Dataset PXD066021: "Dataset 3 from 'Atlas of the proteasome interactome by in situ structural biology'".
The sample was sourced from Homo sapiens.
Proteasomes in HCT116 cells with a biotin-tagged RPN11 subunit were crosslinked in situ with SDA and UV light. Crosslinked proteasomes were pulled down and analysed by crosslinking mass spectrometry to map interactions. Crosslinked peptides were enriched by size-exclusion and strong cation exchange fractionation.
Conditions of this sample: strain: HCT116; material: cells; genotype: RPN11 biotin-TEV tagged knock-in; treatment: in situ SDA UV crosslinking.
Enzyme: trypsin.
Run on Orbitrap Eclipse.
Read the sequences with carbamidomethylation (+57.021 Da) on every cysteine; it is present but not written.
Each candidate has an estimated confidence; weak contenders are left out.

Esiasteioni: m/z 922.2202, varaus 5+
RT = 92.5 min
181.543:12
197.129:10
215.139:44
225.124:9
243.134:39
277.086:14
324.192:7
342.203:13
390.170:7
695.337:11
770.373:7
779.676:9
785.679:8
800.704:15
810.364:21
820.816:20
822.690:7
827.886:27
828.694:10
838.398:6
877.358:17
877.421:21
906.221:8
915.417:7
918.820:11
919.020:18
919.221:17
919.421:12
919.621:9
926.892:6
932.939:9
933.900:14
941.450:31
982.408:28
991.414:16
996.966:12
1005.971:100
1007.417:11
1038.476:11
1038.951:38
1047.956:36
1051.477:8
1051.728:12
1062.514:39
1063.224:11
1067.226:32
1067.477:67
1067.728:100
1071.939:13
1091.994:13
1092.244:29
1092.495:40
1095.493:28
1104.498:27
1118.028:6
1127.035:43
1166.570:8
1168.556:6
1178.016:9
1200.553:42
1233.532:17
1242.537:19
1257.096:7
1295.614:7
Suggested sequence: EIVPYNMAHNAEHEACDLLM[Oxidation]EIEQVDMLEKDIDENAYAK
ID confidence: fairly high, 90%
Modifications: oxidation on M20
Elemental formula: C196H304N50O70S4
Mass error: -0.0 ppm
Intensity explained: 67%
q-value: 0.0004
Neutral mass: 4606.065 Da
Stretches of unproven order: E1-I2, P4-C16, M27-L28, D31-I32, E34-K39
Peak labels: 1005.971 is y17^2, 215.139 is a2, 1127.035 is y19^2, 1200.553 is y20^2, 1062.514 is y18^2, 243.134 is b2, 1038.951 is b18-H2O^2, 1047.956 is b18^2, 941.450 is y16^2, 1095.493 is b19-H2O^2, 982.408 is b17-H2O^2, 1104.498 is b19^2, 827.886 is y14^2, 877.421 is y15^2, 810.364 is y7, 1242.537 is b21^2, 919.020 is precursor-NH3^5 iso1, 919.221 is precursor-NH3^5 iso2, 1233.532 is b21-H2O^2, 991.414 is b17^2, 800.704 is y20^3, 277.086 is int(M[Oxidation]E), 933.900 is b16^2, 342.203 is b3, 996.966 is y17-H2O^2, 919.421 is precursor-NH3^5 iso3, 918.820 is precursor-NH3^5, 1038.476 is y9, 695.337 is y6, 828.694 is b21^3, 197.129 is int(VP), 1178.016 is b20^2, 225.124 is b2-H2O, 932.939 is y16-NH3^2, 1166.570 is y10, 785.679 is b20^3, 390.170 is int(LM[Oxidation]E), 1257.096 is y21^2, 770.373 is y13^2, 324.192 is b3-H2O, 1295.614 is y11, 838.398 is y21^3, 1168.556 is y20-CH4SO^2, 1118.028 is y19-H2O^2